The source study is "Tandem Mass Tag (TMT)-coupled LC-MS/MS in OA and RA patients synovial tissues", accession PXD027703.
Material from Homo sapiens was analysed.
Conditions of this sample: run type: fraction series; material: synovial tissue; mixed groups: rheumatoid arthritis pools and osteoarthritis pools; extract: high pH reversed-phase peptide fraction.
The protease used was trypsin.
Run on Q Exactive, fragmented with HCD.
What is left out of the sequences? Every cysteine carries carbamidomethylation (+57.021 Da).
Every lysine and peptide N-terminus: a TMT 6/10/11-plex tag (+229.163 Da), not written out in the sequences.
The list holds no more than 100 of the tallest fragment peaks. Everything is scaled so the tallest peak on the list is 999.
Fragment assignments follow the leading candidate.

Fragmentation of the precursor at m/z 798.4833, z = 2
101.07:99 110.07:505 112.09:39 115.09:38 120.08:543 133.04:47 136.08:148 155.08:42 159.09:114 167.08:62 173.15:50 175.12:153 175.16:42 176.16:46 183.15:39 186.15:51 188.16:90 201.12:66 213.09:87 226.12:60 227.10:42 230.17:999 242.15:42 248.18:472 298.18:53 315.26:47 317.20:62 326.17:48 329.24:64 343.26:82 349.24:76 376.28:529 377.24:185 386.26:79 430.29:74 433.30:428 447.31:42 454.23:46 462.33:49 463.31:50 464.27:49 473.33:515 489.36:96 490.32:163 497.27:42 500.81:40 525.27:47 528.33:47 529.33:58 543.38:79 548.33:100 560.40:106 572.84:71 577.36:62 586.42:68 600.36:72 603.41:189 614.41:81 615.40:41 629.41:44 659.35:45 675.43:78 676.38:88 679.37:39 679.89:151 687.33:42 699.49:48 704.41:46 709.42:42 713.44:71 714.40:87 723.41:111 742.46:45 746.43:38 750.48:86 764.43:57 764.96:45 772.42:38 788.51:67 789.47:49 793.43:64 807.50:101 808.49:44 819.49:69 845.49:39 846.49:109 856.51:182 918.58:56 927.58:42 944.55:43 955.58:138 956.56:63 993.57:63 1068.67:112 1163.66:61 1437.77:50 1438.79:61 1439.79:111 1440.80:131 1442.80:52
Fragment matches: y1 376.28 | y2 433.30 | y3 548.33 | y4 676.38 | y5 789.47 | y6 846.49 | y7 993.57 | y7^2 497.27 | b1 377.24 | b2 490.32 | b3 603.41 | b4 750.48 | b5 807.50 | b8 1163.66 | y4-NH3 659.35 | a1 349.24 | a2 462.33 | imm. Q 101.07 | imm. F 120.08 | cleaved tag 230.17
Best match: FLLFGIQDGK
Confidence in the match: very strong
Competing matches: none
Modifications: only the fixed ones | Molecular formula: C71[13C]8H124N14[15N]2O18 | Monoisotopic mass: 1594.9489 Da | Error: +2.0 ppm | Cleavages seen: 9 of 9 | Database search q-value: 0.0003 | Source protein: Tenascin-X (TNXB, P22105) | Residues: 1643-1652 | Observed mass: 1594.952 Da